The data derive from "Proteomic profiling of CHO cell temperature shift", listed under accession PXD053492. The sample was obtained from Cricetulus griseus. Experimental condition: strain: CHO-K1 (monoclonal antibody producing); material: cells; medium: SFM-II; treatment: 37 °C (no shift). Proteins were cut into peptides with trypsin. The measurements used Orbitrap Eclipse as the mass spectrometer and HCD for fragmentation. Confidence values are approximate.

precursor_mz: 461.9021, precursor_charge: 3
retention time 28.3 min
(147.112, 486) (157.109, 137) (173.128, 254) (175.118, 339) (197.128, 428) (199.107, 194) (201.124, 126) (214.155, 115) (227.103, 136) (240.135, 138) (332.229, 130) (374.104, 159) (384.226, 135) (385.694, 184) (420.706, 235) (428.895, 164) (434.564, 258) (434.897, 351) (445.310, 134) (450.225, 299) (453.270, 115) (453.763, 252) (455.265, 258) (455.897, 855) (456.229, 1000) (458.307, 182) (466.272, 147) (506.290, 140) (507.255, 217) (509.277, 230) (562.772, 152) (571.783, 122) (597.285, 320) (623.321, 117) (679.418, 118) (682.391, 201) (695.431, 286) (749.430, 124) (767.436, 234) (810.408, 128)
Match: QLEKDFNSM(ox)KK (0.99)
Monoisotopic mass: 1382.6864 Da | Mass error: -1.4 ppm | Bond coverage: 6 of 10 | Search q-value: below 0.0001 | Species: Cricetulus griseus | Neutral mass: 1382.684 Da
Assignments:
  147.112 y1
  214.155 a2
  385.694 y6^2
  455.897 prec-H2O^3
  456.229 prec-NH3^3
  507.255 y8^2
  509.277 y4
  562.772 y9-H2O^2
  571.783 y9^2
  597.285 b5-NH3
  623.321 y5